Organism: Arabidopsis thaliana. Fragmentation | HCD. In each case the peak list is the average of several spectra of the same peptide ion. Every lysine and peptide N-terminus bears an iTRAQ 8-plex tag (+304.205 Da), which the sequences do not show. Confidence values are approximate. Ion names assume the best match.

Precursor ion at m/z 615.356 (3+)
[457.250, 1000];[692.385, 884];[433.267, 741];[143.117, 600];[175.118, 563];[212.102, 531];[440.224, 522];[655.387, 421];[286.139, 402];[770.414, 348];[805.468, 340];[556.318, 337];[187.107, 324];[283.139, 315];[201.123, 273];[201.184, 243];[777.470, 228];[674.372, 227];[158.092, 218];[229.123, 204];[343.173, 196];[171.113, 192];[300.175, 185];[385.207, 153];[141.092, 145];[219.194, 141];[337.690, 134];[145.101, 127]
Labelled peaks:
175.118	y1 +R
457.250	y4 +PNA
556.318	y5 +V
655.387	y6 +V
770.414	y7 +D
433.267	b1 +Q
692.385	b4 +TTG
805.468	b5 +I
158.092	y1-NH3
343.173	y3-NH3
440.224	y4-NH3
674.372	b4-H2O
777.470	a5
143.117	internal GI-CO
171.113	internal GI
212.102	internal PN
283.139	internal PNA
286.139	internal GLD
385.207	internal VGLD
Top candidate: QTTGIVGLDVVPNAR [very high]
Calculated mass: 1843.0470 Da | Protein: Probable NADH dehydrogenase [ubiquinone] 1 alpha subcomplex subunit 5, mitochondrial (At5g52840, Q9FLX7) | Position in protein: 16-30 | Protein's organism: Arabidopsis thaliana